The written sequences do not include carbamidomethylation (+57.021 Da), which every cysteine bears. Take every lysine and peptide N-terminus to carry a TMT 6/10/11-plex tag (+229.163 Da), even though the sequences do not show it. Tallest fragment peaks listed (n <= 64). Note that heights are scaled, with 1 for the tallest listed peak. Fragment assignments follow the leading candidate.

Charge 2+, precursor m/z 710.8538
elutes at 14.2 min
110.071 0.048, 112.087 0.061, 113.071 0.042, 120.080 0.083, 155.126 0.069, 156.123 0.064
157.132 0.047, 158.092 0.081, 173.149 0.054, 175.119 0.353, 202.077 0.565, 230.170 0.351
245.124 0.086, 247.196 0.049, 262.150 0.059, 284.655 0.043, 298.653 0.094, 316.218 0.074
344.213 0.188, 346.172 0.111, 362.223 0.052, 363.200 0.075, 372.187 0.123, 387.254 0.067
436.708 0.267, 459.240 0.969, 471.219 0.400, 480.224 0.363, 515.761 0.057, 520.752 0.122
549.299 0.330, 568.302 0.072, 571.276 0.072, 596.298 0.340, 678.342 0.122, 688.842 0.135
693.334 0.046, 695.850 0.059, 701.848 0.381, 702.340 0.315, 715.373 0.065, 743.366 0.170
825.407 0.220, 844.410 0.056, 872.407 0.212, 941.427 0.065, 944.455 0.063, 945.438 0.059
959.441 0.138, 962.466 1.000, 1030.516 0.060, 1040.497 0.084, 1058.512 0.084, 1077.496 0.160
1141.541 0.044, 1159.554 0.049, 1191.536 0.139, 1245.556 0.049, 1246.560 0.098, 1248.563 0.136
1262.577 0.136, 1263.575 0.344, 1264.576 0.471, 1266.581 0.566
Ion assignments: 175.119 is y(1) +R | 262.150 is y(2) +S | 363.200 is y(3) +T | 549.299 is y(5) +SV | 678.342 is y(6) +E | 825.407 is y(7) +F | 962.466 is y(8) +H | 1077.496 is y(9) +D | 344.213 is b(1) +N | 459.240 is b(2) +D | 596.298 is b(3) +H | 743.366 is b(4) +F | 872.407 is b(5) +E | 436.708 is b(5)++ | 959.441 is b(6) +S | 480.224 is b(6)++ | 1058.512 is b(7) +V | 1159.554 is b(8) +T | 158.092 is y(1)-NH3 | 245.124 is y(2)-NH3 | 346.172 is y(3)-NH3 | 944.455 is y(8)-H2O | 945.438 is y(8)-NH3 | 941.427 is b(6)-H2O | 471.219 is b(6)-H2O++ | 1040.497 is b(7)-H2O | 520.752 is b(7)-H2O++ | 1141.541 is b(8)-H2O | 571.276 is b(8)-H2O++ | 316.218 is a(1) | 568.302 is a(3) | 715.373 is a(4) | 844.410 is a(5) | 1030.516 is a(7) | 701.848 is prec-H2O++ | 702.340 is prec-NH3++ | 110.071 is immonium H | 112.087 is immonium R-NH3 | 120.080 is immonium F | 230.170 is whole tag
Top hit: NDHFESVTSR
ID confidence: 0.99
Theoretical neutral mass: 1419.6945 Da
Explained intensity: 69%
Bond coverage: 9 of 9
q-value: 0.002
Order not fixed by the main ion series: none

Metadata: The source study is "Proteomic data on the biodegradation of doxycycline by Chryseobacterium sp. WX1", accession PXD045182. The sample comes from Chryseobacterium sp. P567. Conditions of this sample: strain: WX1; material: cells; time: 24 h; medium: doxycycline degradation medium. Enzyme: trypsin. Precursors were fragmented using HCD; instrument: Orbitrap Exploris 480.